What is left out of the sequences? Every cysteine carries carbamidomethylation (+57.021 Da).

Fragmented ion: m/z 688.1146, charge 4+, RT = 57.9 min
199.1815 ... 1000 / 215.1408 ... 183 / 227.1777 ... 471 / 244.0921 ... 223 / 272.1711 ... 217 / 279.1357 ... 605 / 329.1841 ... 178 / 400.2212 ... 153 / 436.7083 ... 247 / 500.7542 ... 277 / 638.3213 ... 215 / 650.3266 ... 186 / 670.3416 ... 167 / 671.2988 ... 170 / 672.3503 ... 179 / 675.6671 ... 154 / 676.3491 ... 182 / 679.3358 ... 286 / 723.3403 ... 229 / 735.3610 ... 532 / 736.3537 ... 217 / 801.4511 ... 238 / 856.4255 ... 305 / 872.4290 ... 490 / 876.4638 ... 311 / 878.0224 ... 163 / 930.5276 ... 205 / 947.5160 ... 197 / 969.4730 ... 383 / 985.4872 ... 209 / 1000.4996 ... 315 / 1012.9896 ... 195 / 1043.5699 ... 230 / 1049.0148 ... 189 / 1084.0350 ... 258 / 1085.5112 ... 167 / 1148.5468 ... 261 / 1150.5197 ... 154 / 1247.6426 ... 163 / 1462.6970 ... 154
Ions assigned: 272.1711 = y2, 735.3610 = y6, 872.4290 = y7, 436.7083 = y7^2, 985.4872 = y8, 1148.5468 = y9, 1247.6426 = y10, 856.4255 = y14^2, 969.4730 = y16^2, 1012.9896 = y17^2, 675.6671 = y17^3, 1084.0350 = y19^2, 227.1777 = b2, 672.3503 = b19^3, 199.1815 = a2, 244.0921 = int(GEG)
Matches:
1. ILGEGIAASPEHIDVVYLHGYGWPR | probable, 90%
Modified residues: none
Elemental formula: C128H189N33O35
Calculated monoisotopic mass: 2748.4024 Da
Precursor error: +9.8 ppm
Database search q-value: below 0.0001
From protein: Peroxisomal bifunctional enzyme (EHHADH, Q08426)
Position in protein: 634-658
Organism: Homo sapiens
Precursor neutral mass: 2748.429 Da

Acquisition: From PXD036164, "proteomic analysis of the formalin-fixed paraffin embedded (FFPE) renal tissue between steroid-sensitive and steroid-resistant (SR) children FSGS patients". The specimen is from Homo sapiens. Experimental condition: material: kidney biopsy, formalin-fixed paraffin-embedded; clinical group: focal segmental glomerulosclerosis (children). Proteolytic enzyme: trypsin. Fragmentation by HCD; spectra measured on Q Exactive HF.